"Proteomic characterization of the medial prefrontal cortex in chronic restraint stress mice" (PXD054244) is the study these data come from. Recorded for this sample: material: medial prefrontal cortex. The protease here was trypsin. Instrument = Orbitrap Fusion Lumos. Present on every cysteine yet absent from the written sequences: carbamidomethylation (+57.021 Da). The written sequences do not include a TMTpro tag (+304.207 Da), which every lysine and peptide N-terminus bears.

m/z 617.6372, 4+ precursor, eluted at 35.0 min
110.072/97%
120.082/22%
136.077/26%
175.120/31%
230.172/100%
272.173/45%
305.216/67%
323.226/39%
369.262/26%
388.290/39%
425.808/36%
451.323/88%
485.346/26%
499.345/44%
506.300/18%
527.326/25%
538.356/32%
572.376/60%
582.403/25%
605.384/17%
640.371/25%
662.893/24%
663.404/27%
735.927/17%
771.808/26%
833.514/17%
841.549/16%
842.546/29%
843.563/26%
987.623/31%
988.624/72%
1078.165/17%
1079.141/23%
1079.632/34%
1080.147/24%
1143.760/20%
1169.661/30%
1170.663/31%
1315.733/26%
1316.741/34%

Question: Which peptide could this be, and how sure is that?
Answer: KLFPDDPYKK
Conf.: 98%

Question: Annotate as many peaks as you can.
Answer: 451.323 -> y(1), 305.216 -> cleaved tag, 572.376 -> y(4)^2, 499.345 -> b(3)^2, 425.808 -> b(2)^2, 136.077 -> Imm-Y, 369.262 -> b(1)^2, 662.893 -> b(6)^2, 120.082 -> Imm-F, 1143.760 -> y(4), 605.384 -> b(5)^2, 735.927 -> y(7)^2

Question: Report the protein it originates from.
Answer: Glutathione S-transferase omega-1 (Gsto1, O09131), residues 101 to 110.

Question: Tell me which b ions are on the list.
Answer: b1, b2, b3, b5 and b6.

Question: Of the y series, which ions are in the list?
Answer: y1, y4 and y7.

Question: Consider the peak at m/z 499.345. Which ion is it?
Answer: m/z 499.345 represents b(3)^2, namely the first 3 residues (KLF), charge 2+.